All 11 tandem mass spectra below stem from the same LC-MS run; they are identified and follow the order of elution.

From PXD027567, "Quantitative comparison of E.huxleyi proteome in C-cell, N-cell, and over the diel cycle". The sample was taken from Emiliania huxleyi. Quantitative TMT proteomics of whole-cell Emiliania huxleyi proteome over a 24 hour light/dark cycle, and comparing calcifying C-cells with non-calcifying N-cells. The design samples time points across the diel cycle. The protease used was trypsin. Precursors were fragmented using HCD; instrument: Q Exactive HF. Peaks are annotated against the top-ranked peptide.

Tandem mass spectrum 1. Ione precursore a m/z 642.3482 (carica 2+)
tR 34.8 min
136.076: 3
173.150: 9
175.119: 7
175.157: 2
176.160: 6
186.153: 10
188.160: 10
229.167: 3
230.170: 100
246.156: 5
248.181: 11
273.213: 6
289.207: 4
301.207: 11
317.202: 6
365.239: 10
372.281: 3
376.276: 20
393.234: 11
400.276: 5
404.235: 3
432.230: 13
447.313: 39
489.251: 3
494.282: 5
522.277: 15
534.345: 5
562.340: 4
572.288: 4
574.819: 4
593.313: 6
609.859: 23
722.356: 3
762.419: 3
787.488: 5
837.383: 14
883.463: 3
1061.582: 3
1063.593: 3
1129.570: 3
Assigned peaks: {"y1": 376.276, "y2": 447.313, "y3": 562.340, "y5": 762.419, "b1": 393.234, "b2": 522.277, "b3": 593.313, "b4": 722.356, "b5": 837.383, "a1": 365.239, "a2": 494.282, "immonium Y": 136.076, "intact tag": 230.170}
Peptide: (+229.16)-YEAEDAK(+229.16) (secure, 99%)

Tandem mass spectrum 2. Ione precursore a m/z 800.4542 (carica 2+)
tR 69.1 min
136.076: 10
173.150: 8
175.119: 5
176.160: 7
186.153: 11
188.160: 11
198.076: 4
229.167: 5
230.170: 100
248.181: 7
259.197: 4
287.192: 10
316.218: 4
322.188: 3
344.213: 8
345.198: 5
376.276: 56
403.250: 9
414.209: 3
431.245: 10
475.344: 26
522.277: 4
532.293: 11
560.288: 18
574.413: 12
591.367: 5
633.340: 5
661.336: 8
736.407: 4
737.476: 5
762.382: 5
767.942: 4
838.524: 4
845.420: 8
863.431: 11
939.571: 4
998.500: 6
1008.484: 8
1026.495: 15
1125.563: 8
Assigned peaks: {"y1": 376.276, "y2": 475.344, "y3": 574.413, "y4": 737.476, "y5": 838.524, "y6": 939.571, "b1": 287.192, "b2": 344.213, "b3": 431.245, "b4": 560.288, "b5": 661.336, "b6": 762.382, "b7": 863.431, "b8": 1026.495, "b9": 1125.563, "b7-H2O": 845.420, "b8-H2O": 1008.484, "a1": 259.197, "a2": 316.218, "a3": 403.250, "a4": 532.293, "a5": 633.340, "a8": 998.500, "immonium Y": 136.076, "intact tag": 230.170}
Peptide: (+229.16)-GGSETTTYVVK(+229.16) (secure, 99%)

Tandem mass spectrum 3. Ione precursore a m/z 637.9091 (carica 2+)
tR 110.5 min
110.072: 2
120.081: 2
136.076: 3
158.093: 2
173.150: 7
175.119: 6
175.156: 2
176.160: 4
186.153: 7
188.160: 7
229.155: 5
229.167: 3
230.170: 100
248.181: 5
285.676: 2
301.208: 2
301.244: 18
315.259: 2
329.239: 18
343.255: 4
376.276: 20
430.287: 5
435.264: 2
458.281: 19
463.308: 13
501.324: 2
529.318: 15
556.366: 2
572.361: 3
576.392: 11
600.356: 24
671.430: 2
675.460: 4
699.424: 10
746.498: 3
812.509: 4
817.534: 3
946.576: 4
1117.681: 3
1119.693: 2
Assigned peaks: {"y1": 376.276, "y2": 463.308, "y3": 576.392, "y4": 675.460, "y5": 746.498, "y6": 817.534, "y7": 946.576, "b1": 329.239, "b2": 458.281, "b3": 529.318, "b4": 600.356, "b5": 699.424, "b6": 812.509, "a1": 301.244, "a2": 430.287, "a3": 501.324, "a4": 572.361, "a5": 671.430, "intact tag": 230.170}
Peptide: (+229.16)-VEAAVLSK(+229.16) (secure, 99%)

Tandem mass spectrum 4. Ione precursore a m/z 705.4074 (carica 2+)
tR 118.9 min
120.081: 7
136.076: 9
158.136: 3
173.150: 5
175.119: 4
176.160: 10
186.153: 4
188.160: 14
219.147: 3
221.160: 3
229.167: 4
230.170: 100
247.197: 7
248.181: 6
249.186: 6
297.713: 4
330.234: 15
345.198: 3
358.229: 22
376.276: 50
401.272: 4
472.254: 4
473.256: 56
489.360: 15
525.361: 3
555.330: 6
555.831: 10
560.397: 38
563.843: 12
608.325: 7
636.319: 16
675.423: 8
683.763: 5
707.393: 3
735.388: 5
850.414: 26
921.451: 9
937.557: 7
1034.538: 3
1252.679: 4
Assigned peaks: {"y1": 376.276, "y2": 489.360, "y3": 560.397, "y4": 675.423, "y6": 937.557, "b1": 358.229, "b2": 473.256, "b3": 636.319, "b4": 735.388, "b5": 850.414, "b6": 921.451, "b7": 1034.538, "a1": 330.234, "a3": 608.325, "a4": 707.393, "immonium Y": 136.076, "intact tag": 230.170}
Peptide: (+229.16)-QDYVDALK(+229.16) (secure, 99%)

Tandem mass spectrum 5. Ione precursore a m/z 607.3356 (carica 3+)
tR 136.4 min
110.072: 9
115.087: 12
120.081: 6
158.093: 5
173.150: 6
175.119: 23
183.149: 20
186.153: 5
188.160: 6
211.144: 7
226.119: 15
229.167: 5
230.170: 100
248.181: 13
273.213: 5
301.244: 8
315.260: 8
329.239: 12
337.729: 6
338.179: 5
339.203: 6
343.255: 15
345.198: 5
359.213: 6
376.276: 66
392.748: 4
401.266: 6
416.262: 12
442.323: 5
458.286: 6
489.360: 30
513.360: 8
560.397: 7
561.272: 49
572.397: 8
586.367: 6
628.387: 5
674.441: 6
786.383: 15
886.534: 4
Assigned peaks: {"y1": 376.276, "y2": 489.360, "b1": 359.213, "b3": 561.272, "b5": 786.383, "y3-CH4SO": 572.397, "int PQL": 339.203, "intact tag": 230.170}
Peptide: (+229.16)-ESDPQLVADM(+15.99)LK(+229.16) (probable, 90%)

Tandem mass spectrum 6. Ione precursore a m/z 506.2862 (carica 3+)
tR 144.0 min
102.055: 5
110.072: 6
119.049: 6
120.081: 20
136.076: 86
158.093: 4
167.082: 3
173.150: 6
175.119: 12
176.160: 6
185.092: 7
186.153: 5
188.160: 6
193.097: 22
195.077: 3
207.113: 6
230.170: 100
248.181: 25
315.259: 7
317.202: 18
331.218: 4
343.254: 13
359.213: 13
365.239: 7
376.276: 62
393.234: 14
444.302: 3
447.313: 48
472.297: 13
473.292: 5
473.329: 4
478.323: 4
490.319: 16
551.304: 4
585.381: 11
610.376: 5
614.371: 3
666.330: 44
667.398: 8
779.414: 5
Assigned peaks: {"y1": 376.276, "y2": 447.313, "y3": 610.376, "y4": 667.398, "b1": 317.202, "b3": 551.304, "b4": 666.330, "b5": 779.414, "immonium F": 120.081, "immonium Y": 136.076, "intact tag": 230.170}
Peptide: (+229.16)-SFSDIAGYAK(+229.16) (secure, 99%)

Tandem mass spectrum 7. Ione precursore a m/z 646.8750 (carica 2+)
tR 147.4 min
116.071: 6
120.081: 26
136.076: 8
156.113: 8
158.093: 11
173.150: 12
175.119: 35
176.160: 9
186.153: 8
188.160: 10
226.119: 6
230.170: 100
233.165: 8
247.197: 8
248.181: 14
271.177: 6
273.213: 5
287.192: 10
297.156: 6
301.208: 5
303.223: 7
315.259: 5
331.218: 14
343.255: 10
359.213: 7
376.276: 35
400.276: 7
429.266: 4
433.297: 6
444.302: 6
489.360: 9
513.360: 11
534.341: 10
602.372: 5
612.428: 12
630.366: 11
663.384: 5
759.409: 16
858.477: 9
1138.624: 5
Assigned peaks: {"y1": 175.119, "y4": 534.341, "y5": 663.384, "b1": 331.218, "b2": 444.302, "b4": 630.366, "b5": 759.409, "b6": 858.477, "y1-NH3": 158.093, "y2-NH3": 271.177, "a1": 303.223, "a4": 602.372, "immonium F": 120.081, "intact tag": 230.170}
Peptide: (+229.16)-TLGEEVFLR (secure, 99%)

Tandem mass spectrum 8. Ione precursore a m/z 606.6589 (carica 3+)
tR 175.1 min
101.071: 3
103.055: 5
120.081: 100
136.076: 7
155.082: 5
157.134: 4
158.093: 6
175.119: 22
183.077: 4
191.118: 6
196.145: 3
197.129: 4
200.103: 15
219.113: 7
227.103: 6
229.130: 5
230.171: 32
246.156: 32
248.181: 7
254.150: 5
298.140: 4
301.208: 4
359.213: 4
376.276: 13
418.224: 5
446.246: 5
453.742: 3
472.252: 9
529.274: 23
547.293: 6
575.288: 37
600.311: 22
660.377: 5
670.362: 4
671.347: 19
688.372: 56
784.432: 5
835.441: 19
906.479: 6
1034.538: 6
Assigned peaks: {"y1": 175.119, "y2": 246.156, "y4": 472.252, "y5": 529.274, "y6": 600.311, "y7": 671.347, "y8": 784.432, "b1": 359.213, "b2": 446.246, "b3": 575.288, "b4": 688.372, "b5": 835.441, "b6": 906.479, "b7": 1034.538, "y1-NH3": 158.093, "y2-NH3": 229.130, "b4-H2O": 670.362, "a3": 547.293, "a4": 660.377, "int GP": 155.082, "int FA-CO": 191.118, "int AQ": 200.103, "int FA": 219.113, "int PE": 227.103, "int PEA": 298.140, "immonium Q": 101.071, "immonium F": 120.081, "intact tag": 230.171}
Peptide: (+229.16)-ESELFAQLAAGPEAR (secure, 99%)

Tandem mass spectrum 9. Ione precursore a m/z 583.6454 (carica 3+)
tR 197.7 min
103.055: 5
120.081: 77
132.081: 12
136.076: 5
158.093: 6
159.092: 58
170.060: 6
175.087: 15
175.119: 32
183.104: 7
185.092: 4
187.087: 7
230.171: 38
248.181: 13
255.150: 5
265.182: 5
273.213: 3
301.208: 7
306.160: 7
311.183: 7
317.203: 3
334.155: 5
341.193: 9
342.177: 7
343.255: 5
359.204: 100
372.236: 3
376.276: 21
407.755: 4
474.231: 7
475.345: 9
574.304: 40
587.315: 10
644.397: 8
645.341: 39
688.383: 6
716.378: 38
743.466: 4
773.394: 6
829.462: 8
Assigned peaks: {"y1": 175.119, "y3": 359.204, "y4": 474.231, "y5": 587.315, "y6": 773.394, "b1": 301.208, "b4": 574.304, "b5": 645.341, "b6": 716.378, "b7": 829.462, "y1-NH3": 158.093, "y3-H2O": 341.193, "y3-NH3": 342.177, "a1": 273.213, "a6": 688.383, "int PS": 185.092, "int FW-CO": 306.160, "int FW": 334.155, "immonium F": 120.081, "immonium W": 159.092, "intact tag": 230.171}
Peptide: (+229.16)-ATGDAAIFWLDPSR (secure, 99%)

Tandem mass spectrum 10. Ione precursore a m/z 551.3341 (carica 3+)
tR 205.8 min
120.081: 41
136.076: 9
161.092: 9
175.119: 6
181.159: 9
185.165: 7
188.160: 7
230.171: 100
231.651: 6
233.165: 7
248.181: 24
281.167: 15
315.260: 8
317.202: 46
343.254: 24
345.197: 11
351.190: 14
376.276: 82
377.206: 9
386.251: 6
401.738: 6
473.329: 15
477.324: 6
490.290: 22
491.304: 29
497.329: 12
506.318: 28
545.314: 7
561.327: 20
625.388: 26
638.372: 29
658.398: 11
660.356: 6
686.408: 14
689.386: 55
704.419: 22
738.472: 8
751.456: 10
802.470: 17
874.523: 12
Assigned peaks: {"y1": 376.276, "y2": 491.304, "y3": 638.372, "y4": 751.456, "b1": 377.206, "b2": 490.290, "b3": 561.327, "b4": 689.386, "b5": 802.470, "b3-CH4SO": 497.329, "b4-CH4SO": 625.388, "b5-CH4SO": 738.472, "immonium F": 120.081, "intact tag": 230.171}
Peptide: (+229.16)-M(+15.99)LAQLVLFDK(+229.16) (secure, 99%)

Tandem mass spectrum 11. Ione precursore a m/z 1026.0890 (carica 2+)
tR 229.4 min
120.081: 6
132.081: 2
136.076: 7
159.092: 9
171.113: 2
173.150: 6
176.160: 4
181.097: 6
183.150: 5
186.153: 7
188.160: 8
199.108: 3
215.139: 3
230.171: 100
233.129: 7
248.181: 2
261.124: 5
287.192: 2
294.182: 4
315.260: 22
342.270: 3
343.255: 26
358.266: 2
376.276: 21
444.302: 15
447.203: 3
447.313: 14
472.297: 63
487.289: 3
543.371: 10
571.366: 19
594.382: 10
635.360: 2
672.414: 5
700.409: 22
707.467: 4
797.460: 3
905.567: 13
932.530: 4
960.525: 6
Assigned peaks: {"y1": 376.276, "y2": 447.313, "y3": 594.382, "y4": 707.467, "y6": 905.567, "b1": 343.255, "b2": 472.297, "b3": 571.366, "b4": 700.409, "b5": 797.460, "b6": 960.525, "y1-H2O": 358.266, "a1": 315.260, "a2": 444.302, "a3": 543.371, "a4": 672.414, "a6": 932.530, "int PT-CO": 171.113, "int PT-H2O": 181.097, "int PT": 199.108, "int TL": 215.139, "int PY-CO": 233.129, "int PY": 261.124, "int PYW": 447.203, "immonium F": 120.081, "immonium Y": 136.076, "immonium W": 159.092, "intact tag": 230.171}
Peptide: (+229.16)-IEVEPYWPTLFAK(+229.16) (secure, 99%)